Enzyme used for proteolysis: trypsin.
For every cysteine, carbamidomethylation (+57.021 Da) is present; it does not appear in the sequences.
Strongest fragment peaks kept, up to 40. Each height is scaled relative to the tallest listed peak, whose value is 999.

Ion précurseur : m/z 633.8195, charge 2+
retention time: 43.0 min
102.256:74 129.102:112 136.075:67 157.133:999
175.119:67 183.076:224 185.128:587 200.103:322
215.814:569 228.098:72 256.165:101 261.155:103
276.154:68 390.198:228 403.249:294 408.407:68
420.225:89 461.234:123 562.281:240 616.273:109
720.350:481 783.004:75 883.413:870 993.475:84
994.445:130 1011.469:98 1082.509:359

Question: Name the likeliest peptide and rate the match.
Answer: AIAQYSATANEK (99%)

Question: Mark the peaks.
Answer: {"129.102": "y1-H2O", "136.075": "Y immonium", "157.133": "a2", "185.128": "b2", "200.103": "internal AQ", "256.165": "b3", "276.154": "y2", "390.198": "y3", "461.234": "y4", "562.281": "y5", "720.350": "y7", "883.413": "y8", "994.445": "y9-NH3", "1011.469": "y9", "1082.509": "y10"}

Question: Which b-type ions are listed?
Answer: b2 and b3.

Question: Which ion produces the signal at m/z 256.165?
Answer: The signal at m/z 256.165 corresponds to b3, namely the first 3 residues (AIA), charge 1+.

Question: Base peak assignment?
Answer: It is a2 at m/z 157.133: the first 2 residues (AI), charge 1+, minus CO.

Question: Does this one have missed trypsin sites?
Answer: Zero.